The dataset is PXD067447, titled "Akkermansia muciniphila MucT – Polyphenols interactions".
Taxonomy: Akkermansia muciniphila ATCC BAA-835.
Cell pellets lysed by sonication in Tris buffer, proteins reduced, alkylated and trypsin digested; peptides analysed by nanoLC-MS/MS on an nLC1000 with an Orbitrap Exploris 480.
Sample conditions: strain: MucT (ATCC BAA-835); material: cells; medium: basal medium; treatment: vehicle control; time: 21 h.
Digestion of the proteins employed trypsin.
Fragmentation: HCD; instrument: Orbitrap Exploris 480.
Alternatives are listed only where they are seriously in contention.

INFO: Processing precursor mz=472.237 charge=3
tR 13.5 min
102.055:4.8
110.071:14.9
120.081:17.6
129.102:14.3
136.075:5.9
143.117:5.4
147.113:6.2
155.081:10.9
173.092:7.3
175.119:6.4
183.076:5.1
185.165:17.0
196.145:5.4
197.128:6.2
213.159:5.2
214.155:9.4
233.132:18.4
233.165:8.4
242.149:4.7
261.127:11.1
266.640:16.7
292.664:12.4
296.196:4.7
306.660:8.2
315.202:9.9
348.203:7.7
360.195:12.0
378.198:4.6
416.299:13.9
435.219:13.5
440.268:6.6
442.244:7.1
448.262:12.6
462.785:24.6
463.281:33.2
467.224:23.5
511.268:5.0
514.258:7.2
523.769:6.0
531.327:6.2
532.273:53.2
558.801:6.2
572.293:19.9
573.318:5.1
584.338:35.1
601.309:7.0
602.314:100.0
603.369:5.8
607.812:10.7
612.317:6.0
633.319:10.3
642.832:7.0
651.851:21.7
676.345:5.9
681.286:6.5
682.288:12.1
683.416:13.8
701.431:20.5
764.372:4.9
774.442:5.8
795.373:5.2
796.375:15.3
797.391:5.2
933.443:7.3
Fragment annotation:
147.113,y1
378.198,y4
435.219,y5
532.273,y6
266.640,y6^2
633.319,y7
933.443,y9
467.224,y9^2
523.769,y10^2
572.293,y11^2
607.812,y12^2
129.102,y1-H2O
514.258,y6-H2O
183.076,b2-H2O
601.309,b6-H2O
764.372,b7-H2O
102.055,a1
173.092,a2
348.203,internal PLH
511.268,internal PLHY
612.317,internal PLHYT
110.071,immonium H
136.075,immonium Y
Assignment: EAAPLHYTPGSSGK - near certain
Modifications: none | Share of listed intensity explained: 32% | Bonds covered: 9 of 13 | Observed mass: 1413.689 Da | Order taken from the database: E1-A2, H6-Y7, S11-G13